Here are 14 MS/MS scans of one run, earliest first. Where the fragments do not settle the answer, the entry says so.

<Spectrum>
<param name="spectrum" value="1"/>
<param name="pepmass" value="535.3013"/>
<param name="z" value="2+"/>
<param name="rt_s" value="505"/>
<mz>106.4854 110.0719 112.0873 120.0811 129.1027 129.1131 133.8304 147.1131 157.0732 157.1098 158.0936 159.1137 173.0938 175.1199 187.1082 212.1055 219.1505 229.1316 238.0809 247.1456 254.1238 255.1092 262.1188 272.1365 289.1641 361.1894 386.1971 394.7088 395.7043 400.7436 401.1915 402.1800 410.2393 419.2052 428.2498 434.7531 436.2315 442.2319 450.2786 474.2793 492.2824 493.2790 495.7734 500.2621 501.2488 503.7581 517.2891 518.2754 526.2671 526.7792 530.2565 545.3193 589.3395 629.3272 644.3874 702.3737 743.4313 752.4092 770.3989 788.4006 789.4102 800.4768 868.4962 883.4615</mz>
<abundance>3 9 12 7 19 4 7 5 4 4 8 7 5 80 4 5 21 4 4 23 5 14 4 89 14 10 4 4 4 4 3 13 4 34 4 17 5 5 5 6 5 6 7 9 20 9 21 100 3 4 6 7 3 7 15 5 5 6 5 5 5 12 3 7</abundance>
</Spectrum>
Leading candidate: none found

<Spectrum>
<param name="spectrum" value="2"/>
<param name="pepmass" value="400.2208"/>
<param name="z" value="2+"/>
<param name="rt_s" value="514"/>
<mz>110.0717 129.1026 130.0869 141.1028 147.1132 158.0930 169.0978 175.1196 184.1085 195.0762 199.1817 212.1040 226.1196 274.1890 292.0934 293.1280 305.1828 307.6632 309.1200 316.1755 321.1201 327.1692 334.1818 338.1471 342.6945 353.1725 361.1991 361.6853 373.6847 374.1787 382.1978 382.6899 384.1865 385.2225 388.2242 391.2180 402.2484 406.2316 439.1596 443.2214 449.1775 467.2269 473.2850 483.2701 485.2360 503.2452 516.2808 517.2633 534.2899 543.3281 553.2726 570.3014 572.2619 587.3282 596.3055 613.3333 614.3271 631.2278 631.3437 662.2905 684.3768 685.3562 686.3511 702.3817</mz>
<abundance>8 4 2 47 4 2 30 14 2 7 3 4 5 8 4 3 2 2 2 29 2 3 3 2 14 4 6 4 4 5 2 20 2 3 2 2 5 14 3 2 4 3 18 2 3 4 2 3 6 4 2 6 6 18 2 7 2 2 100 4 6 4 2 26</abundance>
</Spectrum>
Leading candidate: no peptide assigned

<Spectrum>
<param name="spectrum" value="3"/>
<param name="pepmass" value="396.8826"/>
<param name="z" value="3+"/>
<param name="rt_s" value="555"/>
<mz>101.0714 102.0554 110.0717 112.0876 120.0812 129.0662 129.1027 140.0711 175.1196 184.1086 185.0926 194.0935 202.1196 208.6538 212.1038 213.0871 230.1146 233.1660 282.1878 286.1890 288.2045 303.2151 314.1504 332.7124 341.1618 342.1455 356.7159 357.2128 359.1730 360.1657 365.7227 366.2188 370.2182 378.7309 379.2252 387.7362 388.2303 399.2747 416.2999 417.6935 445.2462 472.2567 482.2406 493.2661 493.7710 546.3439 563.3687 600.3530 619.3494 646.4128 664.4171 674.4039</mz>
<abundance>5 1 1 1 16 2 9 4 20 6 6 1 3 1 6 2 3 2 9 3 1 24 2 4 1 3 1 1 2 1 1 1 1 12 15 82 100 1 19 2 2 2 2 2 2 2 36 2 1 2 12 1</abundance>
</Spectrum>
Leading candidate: no confident match

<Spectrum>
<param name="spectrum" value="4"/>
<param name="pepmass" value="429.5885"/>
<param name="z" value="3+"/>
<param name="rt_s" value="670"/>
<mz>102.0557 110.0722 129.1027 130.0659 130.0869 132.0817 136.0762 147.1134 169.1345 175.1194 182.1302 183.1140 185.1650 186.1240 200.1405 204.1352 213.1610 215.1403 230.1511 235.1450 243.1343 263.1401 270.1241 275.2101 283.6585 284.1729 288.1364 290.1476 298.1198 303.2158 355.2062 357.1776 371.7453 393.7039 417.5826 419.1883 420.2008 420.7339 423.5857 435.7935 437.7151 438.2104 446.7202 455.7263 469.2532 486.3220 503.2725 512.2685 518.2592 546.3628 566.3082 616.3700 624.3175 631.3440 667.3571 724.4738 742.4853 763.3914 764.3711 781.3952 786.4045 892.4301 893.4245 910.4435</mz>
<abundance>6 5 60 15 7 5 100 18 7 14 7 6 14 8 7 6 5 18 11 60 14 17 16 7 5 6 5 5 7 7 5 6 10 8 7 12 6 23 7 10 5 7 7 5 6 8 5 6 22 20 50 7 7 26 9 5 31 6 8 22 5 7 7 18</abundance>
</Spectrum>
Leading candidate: unassigned

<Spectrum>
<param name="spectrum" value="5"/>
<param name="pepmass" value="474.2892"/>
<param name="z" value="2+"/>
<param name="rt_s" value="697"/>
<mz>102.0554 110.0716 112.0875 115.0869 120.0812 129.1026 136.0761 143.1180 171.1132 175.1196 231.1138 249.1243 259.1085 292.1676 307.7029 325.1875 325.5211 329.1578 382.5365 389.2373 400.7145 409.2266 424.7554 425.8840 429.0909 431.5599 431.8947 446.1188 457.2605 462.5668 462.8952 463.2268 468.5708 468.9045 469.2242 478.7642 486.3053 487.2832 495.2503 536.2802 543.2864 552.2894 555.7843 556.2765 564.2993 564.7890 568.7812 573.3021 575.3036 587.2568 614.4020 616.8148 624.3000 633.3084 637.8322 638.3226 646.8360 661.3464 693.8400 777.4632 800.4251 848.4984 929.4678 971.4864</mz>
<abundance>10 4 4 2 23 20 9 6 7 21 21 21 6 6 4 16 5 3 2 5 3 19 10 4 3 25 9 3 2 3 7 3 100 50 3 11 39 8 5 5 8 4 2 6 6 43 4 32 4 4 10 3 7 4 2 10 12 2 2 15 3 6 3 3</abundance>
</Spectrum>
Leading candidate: VAYKPTLR
ID confidence: 85%
Other candidates: none
Share of listed intensity explained: 19%
Fragment matches: 486.3053 is y4 | 175.1196 is y1 | 777.4632 is y6 | 614.4020 is y5 | 424.7554 is y7^2 | 136.0761 is Y immonium | 171.1132 is b2 | 143.1180 is a2 | 848.4984 is y7 | 389.2373 is y6^2 | 112.0875 is R-NH3 immonium | 307.7029 is y5^2

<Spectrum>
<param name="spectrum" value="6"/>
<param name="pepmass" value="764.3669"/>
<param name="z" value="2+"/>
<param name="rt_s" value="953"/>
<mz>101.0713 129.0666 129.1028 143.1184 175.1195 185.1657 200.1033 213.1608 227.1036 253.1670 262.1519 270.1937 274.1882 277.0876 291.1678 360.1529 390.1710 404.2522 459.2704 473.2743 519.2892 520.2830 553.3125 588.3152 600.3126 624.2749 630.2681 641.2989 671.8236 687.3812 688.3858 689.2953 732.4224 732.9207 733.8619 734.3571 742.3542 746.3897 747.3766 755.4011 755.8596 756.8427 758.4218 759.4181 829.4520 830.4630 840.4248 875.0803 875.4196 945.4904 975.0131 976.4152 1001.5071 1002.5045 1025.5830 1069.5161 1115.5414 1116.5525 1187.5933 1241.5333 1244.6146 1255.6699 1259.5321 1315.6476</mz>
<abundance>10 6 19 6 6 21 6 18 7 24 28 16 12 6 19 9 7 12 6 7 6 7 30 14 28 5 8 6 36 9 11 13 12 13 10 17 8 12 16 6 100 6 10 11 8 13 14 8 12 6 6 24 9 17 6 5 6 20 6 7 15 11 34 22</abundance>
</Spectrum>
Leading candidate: QHFNGNFNM(ox)FKK
ID confidence: 40%
Other candidates: none
Fragment matches: 755.8596 is precursor-NH3^2 | 129.1028 is y1-H2O | 101.0713 is a1 | 1001.5071 is y8 | 1115.5414 is y9

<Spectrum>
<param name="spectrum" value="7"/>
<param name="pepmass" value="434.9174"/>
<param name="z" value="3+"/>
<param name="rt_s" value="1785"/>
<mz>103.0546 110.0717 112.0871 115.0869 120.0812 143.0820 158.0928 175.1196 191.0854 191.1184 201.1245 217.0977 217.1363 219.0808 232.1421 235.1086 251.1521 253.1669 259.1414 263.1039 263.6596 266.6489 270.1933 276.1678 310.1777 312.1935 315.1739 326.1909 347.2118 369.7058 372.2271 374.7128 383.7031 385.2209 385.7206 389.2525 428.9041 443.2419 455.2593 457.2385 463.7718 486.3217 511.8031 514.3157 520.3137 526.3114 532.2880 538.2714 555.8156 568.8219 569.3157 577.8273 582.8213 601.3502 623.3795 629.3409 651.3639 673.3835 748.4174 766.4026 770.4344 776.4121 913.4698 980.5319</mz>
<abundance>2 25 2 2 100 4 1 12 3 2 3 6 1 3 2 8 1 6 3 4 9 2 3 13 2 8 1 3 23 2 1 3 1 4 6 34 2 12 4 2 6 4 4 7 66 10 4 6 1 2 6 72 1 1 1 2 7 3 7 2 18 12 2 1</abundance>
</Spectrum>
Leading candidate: none found

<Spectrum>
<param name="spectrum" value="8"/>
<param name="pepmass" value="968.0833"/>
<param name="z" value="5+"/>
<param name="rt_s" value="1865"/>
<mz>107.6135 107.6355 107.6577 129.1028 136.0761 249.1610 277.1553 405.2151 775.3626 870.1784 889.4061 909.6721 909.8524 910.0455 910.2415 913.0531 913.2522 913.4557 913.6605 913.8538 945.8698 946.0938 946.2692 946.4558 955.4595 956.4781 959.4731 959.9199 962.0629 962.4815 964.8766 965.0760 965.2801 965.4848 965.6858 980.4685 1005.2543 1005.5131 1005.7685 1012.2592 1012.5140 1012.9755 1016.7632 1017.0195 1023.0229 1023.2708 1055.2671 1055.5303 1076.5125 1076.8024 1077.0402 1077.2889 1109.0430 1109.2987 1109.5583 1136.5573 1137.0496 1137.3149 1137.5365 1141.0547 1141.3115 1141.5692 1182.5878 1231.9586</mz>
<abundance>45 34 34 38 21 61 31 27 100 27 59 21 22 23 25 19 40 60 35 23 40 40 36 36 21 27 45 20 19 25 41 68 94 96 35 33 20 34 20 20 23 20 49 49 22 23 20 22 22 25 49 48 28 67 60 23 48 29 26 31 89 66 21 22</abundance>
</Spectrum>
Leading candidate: unknown

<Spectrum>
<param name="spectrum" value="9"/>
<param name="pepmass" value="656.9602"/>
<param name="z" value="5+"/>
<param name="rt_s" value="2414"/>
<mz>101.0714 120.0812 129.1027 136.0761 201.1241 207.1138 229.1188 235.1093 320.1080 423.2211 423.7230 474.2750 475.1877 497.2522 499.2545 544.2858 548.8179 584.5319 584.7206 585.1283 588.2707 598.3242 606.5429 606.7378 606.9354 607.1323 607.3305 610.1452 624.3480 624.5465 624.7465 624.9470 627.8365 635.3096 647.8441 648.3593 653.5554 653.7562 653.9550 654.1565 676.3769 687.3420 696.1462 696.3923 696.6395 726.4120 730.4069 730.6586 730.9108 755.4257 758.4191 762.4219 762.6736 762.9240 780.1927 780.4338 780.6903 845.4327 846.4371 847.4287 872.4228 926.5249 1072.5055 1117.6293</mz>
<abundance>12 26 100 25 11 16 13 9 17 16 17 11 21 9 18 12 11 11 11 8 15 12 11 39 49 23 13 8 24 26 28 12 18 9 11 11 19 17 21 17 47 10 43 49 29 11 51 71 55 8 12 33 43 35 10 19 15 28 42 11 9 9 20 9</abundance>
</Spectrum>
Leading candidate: YAQHGTIVLRDPVRDEQILEAVRDAFIR
ID confidence: 60%
Other candidates: none
Fragment matches: 676.3769 is y17^3 | 624.7465 is y27^5+2i | 120.0812 is F immonium | 624.5465 is y27^5+i | 136.0761 is Y immonium | 624.3480 is y27^5 | 653.9550 is precursor-NH3^5+2i | 780.4338 is y13^2 | 653.5554 is precursor-NH3^5 | 627.8365 is b11^2 | 654.1565 is precursor-NH3^5+3i | 653.7562 is precursor-NH3^5+i | 207.1138 is a2 | 101.0714 is Q immonium | 624.9470 is y27^5+3i | 584.5319 is y25^5 | 474.2750 is y8^2 | 235.1093 is b2

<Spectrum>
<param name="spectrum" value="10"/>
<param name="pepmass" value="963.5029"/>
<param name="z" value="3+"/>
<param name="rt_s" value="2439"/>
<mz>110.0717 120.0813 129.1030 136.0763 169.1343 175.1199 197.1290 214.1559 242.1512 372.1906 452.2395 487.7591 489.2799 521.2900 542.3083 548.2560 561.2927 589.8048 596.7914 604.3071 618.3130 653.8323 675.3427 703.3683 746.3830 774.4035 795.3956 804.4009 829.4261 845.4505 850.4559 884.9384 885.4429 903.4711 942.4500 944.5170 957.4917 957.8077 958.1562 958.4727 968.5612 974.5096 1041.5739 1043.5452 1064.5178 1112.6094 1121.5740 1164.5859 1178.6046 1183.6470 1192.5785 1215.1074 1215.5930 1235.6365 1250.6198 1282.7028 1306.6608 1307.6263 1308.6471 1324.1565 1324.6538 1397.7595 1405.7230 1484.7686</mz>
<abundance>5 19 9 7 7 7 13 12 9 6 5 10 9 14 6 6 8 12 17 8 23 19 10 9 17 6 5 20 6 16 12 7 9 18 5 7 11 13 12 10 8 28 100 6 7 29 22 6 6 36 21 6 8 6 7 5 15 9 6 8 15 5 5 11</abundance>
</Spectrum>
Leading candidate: unknown

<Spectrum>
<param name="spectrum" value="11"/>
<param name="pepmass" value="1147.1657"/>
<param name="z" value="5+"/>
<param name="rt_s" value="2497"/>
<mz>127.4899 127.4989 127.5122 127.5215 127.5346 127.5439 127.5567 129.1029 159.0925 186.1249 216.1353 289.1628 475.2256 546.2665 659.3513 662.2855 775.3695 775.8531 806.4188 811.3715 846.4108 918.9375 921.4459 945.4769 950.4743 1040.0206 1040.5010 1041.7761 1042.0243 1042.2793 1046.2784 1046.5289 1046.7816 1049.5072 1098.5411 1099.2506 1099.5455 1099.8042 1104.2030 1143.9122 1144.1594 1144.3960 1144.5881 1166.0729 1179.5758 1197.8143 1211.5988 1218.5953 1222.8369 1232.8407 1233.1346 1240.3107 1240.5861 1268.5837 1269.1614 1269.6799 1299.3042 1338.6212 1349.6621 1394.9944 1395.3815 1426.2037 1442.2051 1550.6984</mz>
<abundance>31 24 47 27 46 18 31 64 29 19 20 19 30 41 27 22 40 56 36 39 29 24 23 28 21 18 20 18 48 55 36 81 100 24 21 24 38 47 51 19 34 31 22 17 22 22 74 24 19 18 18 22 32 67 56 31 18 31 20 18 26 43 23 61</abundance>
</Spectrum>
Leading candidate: no confident match

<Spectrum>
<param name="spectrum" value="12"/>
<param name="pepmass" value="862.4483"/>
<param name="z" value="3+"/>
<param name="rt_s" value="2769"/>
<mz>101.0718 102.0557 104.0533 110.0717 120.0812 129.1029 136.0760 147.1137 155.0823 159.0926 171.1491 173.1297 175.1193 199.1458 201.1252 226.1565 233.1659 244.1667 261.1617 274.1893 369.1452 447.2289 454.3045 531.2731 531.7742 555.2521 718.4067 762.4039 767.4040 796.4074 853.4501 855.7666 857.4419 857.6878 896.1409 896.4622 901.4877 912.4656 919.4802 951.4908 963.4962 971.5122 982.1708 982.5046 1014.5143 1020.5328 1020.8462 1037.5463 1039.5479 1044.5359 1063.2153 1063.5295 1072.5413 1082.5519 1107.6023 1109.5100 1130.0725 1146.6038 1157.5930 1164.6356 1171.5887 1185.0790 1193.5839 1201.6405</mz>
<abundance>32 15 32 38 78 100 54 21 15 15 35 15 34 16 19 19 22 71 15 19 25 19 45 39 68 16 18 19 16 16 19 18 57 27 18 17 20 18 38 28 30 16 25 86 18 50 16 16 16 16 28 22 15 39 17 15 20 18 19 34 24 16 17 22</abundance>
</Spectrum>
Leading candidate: no reliable match

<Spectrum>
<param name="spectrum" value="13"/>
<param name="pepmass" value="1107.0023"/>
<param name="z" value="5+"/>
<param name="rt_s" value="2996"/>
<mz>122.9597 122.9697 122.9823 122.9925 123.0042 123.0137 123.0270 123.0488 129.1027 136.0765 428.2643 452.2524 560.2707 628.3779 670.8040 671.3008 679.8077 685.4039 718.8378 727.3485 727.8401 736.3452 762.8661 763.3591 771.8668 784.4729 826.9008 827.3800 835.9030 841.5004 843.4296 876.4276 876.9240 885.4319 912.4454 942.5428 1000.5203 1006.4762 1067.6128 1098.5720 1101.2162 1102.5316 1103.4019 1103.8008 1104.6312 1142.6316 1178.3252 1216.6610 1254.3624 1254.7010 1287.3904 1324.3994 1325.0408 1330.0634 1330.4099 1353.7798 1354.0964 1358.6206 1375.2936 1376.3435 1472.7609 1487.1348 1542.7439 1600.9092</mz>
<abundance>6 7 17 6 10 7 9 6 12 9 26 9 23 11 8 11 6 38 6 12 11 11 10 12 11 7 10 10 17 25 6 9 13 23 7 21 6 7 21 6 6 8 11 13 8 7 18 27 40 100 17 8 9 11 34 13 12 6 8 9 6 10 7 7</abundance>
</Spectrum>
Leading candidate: unassigned

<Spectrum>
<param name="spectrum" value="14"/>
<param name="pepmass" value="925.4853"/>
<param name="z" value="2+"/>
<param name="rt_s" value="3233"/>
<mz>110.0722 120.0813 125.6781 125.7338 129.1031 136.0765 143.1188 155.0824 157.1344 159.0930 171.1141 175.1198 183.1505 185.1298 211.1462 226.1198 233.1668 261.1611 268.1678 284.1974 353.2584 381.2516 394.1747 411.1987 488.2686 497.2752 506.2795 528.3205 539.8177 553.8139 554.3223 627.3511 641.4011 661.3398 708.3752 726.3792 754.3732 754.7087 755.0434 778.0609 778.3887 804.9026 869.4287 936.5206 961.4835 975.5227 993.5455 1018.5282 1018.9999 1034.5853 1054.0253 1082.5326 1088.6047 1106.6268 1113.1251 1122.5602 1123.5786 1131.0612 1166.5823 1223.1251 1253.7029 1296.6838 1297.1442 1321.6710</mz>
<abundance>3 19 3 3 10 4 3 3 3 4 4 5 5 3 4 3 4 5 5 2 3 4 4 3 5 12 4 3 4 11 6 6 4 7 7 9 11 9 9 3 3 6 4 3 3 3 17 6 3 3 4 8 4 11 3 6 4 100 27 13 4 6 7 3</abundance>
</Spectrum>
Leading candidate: unknown

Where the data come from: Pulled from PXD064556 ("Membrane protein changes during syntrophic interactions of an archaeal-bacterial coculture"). The study's record names Nitratidesulfovibrio vulgaris str. Hildenborough and Methanococcus maripaludis S2. Recorded for this sample: material: whole cells; medium: CCMA medium, anaerobic, 37 °C; time: stationary phase. Peptides were generated by digestion with trypsin. MS/MS on Orbitrap Exploris 480, fragmentation by HCD.